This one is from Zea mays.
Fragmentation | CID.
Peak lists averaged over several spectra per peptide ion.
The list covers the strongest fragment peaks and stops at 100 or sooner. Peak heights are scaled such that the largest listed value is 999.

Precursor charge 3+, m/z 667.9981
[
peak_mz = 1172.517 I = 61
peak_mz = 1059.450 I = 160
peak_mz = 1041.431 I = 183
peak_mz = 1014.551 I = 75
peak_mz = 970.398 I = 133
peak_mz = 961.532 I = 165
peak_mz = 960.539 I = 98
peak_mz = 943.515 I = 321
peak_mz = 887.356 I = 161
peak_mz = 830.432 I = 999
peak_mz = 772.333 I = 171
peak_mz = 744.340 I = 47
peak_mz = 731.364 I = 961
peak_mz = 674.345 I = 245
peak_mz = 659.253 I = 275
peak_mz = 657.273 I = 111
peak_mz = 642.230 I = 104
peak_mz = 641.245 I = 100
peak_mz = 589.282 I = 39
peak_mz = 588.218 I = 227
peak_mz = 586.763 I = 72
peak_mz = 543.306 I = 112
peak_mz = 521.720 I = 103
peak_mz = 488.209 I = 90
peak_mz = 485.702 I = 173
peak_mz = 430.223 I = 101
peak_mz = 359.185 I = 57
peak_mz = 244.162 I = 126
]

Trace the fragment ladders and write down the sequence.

The precursor at m/z 667.9981, charge 3+, has a neutral mass of 2000.972 Da.

y series from the C-terminal end, starting value H2O + H+ (19.018):
y2 244.162: +225.144 = perhaps K + P (order unknown)
y3 359.185: +115.023 = D
y4 430.223: +71.038 = A
y5 543.306: +113.083 = L/I
y6 674.345: +131.039 = M
y7 731.364: +57.019 = G
y8 830.432: +99.068 = V
y9 943.515: +113.083 = L/I
y10 1014.551: +71.036 = A
Gap between the last y ion and the whole peptide (MH+): 987.43 = a stretch that the mass alone does not identify

For the b series, read from the N-terminus and start from a proton (1.007):
b(n) 588.218: +587.211 = a stretch that the mass alone does not identify
b(n) 659.253: +71.035 = A
b(n) 772.333: +113.080 = L/I
b(n) 887.356: +115.023 = D
b(n) 1059.450: +172.094 = perhaps A + T (order unknown)
b(n) 1172.517: +113.067 = L/I

From b 887.356, y 1014.551 and the neutral mass: 101.08 = T

So far the sequence reads {587.211}ALDTALVGMLAD{225.144}, with masses in place of the unread parts. Each L may be isoleucine.

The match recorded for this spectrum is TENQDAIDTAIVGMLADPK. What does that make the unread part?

TENQD accounts for the 587.211 gap (calc. 587.219).
PK accounts for the 225.144 gap (calc. 225.148).
Its calculated mass is 2000.972 Da, and the precursor gives 2000.972.

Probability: 99%
Assignments: y8 at 830.432 | y7 at 731.364 | y9 at 943.515 | b6 at 659.253 | y6 at 674.345 | b5 at 588.218 | b10-H2O at 1041.431 | b7 at 772.333 | b8 at 887.356 | b10 at 1059.450 | b9-H2O at 970.398 | y2 at 244.162 | y5 at 543.306 | b6-NH3 at 642.230 | y4 at 430.223 | b6-H2O at 641.245 | y10 at 1014.551 | b11 at 1172.517 | y3 at 359.185 | a7 at 744.340